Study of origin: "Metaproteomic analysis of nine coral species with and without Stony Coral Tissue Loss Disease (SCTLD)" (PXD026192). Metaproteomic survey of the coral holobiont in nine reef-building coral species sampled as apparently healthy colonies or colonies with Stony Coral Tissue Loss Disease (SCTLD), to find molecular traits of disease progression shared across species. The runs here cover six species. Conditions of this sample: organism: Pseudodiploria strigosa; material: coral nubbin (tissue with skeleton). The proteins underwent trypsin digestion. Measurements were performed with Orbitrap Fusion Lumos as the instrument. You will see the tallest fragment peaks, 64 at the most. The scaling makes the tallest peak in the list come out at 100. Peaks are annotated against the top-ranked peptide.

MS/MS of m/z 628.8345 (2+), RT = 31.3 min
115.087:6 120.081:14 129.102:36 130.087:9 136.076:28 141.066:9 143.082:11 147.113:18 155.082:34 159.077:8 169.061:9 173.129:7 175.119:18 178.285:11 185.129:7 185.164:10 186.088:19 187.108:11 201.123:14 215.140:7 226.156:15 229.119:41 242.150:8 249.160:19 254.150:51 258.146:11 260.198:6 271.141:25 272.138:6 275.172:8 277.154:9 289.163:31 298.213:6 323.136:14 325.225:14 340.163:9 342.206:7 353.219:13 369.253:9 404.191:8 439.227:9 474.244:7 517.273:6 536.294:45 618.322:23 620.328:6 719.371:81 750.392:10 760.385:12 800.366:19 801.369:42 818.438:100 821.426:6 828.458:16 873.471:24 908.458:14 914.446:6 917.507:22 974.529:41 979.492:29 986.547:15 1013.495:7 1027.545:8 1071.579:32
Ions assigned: y1 175.12, y2 289.16, y3 404.19, y4 517.27, y5 618.32, y6 719.37, y7 818.44, y8 917.51, y9 974.53, y10 1071.58, y10^2 536.29, b2 186.09, b4 340.16, b5 439.23, y2-NH3 272.14, b2-NH3 169.06, b4-NH3 323.14, PG internal 155.08, VT-CO internal 173.13, VT internal 201.12, TL internal 215.14, LD internal 229.12, PGV internal 254.15, PGVV internal 353.22
Peptide call: ANPGVVTTLDNR, probability 99%
Mods: none
Molecular formula: C52H89N17O19
Bond coverage: 10 of 11
Neutral mass: 1255.654 Da
Order not fixed by the main ion series: A1-N2